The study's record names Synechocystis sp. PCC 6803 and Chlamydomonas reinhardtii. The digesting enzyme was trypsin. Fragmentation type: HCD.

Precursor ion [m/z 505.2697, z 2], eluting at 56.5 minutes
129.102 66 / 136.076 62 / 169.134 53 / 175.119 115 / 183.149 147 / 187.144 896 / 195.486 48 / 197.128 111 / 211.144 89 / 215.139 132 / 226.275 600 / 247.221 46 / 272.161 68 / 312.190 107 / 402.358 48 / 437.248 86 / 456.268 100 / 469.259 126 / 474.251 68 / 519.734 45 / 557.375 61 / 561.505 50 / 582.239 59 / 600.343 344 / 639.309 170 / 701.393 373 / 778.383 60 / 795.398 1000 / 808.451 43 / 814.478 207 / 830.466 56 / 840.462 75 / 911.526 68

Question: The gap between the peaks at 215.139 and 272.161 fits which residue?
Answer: The step is 57.022; glycine (G) has residue mass 57.021 and matches it.

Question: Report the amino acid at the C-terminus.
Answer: R, that is, arginine.

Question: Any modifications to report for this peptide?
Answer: None.

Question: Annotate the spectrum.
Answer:
175.12: y1 +R
437.25: y3 +YV
639.31: y5 +SD
795.40: y7 +GV
215.14: b2 +TI
272.16: b3 +G
197.13: b2-H2O
187.14: a2
136.08: imm(Y)

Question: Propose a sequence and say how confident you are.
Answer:
1. TIGVSDYVR [fairly high, 95%]